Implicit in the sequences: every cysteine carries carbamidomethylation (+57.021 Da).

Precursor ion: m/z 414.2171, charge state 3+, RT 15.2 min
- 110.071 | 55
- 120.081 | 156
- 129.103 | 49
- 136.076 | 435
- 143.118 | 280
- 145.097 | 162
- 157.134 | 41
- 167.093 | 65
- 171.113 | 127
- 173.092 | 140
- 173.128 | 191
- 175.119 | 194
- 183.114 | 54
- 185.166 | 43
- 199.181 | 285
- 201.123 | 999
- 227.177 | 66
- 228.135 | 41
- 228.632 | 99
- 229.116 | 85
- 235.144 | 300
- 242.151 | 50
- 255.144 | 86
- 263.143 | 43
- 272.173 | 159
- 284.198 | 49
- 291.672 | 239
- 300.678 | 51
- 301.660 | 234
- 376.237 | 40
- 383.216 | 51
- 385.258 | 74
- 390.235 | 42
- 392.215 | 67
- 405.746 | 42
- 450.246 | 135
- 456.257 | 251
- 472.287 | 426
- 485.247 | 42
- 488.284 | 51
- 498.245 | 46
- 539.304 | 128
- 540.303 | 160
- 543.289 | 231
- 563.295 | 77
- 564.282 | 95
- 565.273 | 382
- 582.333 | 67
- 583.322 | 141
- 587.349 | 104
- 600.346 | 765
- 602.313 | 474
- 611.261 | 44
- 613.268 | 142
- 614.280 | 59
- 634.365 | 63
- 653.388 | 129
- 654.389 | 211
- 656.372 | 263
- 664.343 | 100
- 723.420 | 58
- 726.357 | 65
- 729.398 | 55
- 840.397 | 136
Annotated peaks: {"201.12": "b2", "175.12": "y1", "173.13": "a2", "613.27": "y5", "840.40": "y7", "564.28": "y10(2+)", "726.36": "y6", "110.07": "imm H", "183.11": "b2-18", "383.22": "y3", "498.25": "y4"}
Peptide: LSSLNLDDHAR
Confidence: 90%
Modifications: none
Formula: C51H85N17O19
Theoretical neutral mass: 1239.6208 Da
Precursor error: +7.0 ppm
Share of listed intensity explained: 20%
Bond coverage: 8 of 10
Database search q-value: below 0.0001
Neutral mass: 1239.629 Da
Order not shown by the fragments: S3-L4, H9-A10

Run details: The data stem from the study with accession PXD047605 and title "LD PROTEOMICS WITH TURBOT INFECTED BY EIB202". Source organism: Scophthalmus maximus. Sample details: material: liver lipid droplets; time: 48 hours post-injection; treatment: PBS injection (control). Digestion of the proteins employed trypsin. Instrument and fragmentation method: Q Exactive HF, HCD.